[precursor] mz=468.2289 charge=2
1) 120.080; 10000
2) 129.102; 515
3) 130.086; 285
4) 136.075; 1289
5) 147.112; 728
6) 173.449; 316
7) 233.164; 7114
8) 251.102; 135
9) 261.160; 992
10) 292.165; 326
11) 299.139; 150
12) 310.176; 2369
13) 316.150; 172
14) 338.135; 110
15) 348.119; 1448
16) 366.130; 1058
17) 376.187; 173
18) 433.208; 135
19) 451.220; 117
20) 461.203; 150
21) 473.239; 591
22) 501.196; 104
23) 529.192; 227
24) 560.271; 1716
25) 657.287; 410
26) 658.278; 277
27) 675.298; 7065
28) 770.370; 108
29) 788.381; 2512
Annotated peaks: 147.11: y1, 310.18: y2, 473.24: y3, 560.27: y4, 675.30: y5, 788.38: y6, 261.16: b2, 376.19: b3, 129.10: y1-H2O, 130.09: y1-NH3, 292.17: y2-H2O, 657.29: y5-H2O, 658.28: y5-NH3, 770.37: y6-H2O, 233.16: a2, 251.10: internal SY, 316.15: internal LDS, 348.12: internal DSY-H2O, 366.13: internal DSY, 529.19: internal DSYY, 120.08: imm. F, 136.08: imm. Y
Proposed sequence: FLDSYYK - 99%
Mods: none; Elemental formula: C46H62N8O13; Calculated monoisotopic mass: 934.4436 Da; Precursor mass error: -0.4 ppm; Intensity explained: 97%; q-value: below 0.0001

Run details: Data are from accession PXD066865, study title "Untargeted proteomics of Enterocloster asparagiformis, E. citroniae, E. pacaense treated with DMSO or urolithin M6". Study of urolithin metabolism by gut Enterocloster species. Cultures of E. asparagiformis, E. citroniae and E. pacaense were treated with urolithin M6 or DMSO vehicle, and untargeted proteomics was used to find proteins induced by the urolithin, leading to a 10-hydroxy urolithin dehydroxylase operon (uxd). Recorded for this sample: material: cell lysate; treatment: vehicle (DMSO); time: 4 h. Peptides were produced with trypsin as the protease. MS/MS acquired on Orbitrap Fusion.